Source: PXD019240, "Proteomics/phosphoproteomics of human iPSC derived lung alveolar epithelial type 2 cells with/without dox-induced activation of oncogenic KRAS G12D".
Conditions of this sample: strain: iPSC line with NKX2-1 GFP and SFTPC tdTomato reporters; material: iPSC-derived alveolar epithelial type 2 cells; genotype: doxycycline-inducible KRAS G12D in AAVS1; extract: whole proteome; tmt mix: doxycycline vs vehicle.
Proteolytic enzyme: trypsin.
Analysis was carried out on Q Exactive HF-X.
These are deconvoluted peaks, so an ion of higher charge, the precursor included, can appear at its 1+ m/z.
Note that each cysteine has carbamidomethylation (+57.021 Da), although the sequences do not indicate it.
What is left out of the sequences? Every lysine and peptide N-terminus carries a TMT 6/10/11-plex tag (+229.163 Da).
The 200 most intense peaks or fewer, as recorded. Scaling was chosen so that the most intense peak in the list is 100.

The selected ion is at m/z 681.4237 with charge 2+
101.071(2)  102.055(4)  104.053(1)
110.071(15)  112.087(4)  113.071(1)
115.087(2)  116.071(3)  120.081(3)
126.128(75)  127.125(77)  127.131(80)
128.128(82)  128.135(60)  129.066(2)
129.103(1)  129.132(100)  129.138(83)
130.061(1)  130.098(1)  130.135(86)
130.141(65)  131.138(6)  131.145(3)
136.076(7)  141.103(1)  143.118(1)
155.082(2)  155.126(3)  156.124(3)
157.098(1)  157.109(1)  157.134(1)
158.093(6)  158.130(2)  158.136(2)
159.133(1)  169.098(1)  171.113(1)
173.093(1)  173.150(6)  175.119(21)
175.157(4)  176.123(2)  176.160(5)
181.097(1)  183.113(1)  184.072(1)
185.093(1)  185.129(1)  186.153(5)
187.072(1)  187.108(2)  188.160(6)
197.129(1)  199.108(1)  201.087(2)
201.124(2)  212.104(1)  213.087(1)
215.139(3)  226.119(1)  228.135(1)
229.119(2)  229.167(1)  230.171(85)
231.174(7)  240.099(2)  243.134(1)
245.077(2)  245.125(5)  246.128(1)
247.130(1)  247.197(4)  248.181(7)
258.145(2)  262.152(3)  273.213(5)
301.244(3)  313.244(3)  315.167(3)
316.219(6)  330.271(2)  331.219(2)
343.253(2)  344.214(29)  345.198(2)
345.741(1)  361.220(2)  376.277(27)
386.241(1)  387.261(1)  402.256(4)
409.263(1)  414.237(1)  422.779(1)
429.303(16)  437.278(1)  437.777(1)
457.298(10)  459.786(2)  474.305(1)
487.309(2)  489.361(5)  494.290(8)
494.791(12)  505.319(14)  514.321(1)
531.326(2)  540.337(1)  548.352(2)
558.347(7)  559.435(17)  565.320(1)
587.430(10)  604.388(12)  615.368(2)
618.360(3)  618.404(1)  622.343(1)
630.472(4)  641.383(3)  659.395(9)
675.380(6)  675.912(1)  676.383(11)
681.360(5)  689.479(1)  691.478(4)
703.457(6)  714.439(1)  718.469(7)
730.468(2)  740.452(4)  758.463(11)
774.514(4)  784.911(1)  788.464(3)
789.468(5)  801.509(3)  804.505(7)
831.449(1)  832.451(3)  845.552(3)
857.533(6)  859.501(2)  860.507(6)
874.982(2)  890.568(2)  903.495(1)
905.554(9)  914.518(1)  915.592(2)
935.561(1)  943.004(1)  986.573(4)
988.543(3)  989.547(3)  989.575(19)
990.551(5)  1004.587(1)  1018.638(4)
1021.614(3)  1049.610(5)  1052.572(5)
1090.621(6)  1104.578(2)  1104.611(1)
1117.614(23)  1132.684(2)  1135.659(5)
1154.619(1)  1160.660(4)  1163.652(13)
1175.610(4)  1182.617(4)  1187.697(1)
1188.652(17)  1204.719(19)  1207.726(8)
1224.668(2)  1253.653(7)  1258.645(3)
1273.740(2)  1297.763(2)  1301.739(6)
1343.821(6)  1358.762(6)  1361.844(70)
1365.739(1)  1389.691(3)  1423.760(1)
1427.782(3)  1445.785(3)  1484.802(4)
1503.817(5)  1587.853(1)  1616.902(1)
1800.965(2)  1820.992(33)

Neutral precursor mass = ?
The expression (m/z − 1.00728) × 2 evaluates to 1360.833 Da.

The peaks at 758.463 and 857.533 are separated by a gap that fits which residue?
The distance between the peaks is 99.070, which fits the residue mass of valine (V), 99.068.

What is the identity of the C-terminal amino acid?
That is lysine (K).

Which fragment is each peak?
mz,ion
376.277,y1 +K
505.319,y2 +E
604.388,y3 +V
703.457,y4 +V
804.505,y5 +T
905.554,y6 +T
1018.638,y7 +I
344.214,b1 +N
457.298,b2 +I
558.347,b3 +T
659.395,b4 +T
758.463,b5 +V
857.533,b6 +V
986.573,b7 +E
487.309,y2-18
540.337,b3-18
641.383,b4-18
740.452,b5-18
316.219,a1
429.303,a2
730.468,a5
1361.844,precursor
102.055,Imm-E
230.171,whole tag
126.128,tag reporter
127.125,tag reporter
127.131,tag reporter
128.128,tag reporter
128.135,tag reporter
129.132,tag reporter
129.138,tag reporter
130.135,tag reporter
130.141,tag reporter
131.138,tag reporter
131.145,tag reporter
231.174,whole tag+i

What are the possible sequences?
1. NITTVVEK (prob. 0.99)

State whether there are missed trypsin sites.
Zero missed sites.

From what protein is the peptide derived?
Exocyst complex component 6 (EXOC6, Q8TAG9), residues 124 to 131.